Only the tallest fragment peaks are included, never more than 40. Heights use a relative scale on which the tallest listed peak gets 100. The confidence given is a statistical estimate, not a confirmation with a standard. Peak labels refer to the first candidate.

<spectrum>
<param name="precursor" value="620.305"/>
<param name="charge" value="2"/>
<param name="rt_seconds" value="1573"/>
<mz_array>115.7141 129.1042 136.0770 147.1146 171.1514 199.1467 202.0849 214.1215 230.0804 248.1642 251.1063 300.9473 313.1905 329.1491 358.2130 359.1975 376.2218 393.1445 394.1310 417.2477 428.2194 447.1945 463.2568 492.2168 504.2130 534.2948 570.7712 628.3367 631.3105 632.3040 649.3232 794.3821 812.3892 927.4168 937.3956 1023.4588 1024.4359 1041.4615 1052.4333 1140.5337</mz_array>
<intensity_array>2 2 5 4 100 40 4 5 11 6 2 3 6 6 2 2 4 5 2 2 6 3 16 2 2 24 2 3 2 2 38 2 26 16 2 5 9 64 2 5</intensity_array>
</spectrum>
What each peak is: 147.11 y1 | 248.16 y2 | 376.22 y3 | 463.26 y4 | 534.29 y5 | 649.32 y6 | 812.39 y7 | 927.42 y8 | 1041.46 y9 | 1140.53 y10 | 570.77 y10²⁺ | 199.15 b2 | 313.19 b3 | 428.22 b4 | 129.10 y1-H2O | 358.21 y3-H2O | 359.20 y3-NH3 | 631.31 y6-H2O | 794.38 y7-H2O | 1023.46 y9-H2O | 1024.44 y9-NH3 | 171.15 a2 | 202.08 int(ND-CO) | 214.12 int(VN) | 230.08 int(ND) | 329.15 int(VND) | 393.14 int(NDY) | 394.13 int(DYN[Deamidated]) | 492.22 int(VNDY) | 136.08 imm Y
Proposed sequence: VVNDYN[Deamidated]ASQTK (firm, 99%)
Calculated monoisotopic mass: 1238.5779 Da | Backbone bonds with an ion: 10 of 10 | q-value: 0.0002 | Neutral mass: 1238.595 Da | Residues the ladder does not order: none

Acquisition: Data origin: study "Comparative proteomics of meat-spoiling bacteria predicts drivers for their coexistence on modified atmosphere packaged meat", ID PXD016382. Recorded for this sample: material: bacterial cells; medium: meat simulation medium; time: exponential growth phase. The proteins underwent trypsin digestion. Acquisition details: instrument Q Exactive HF-X, fragmentation HCD.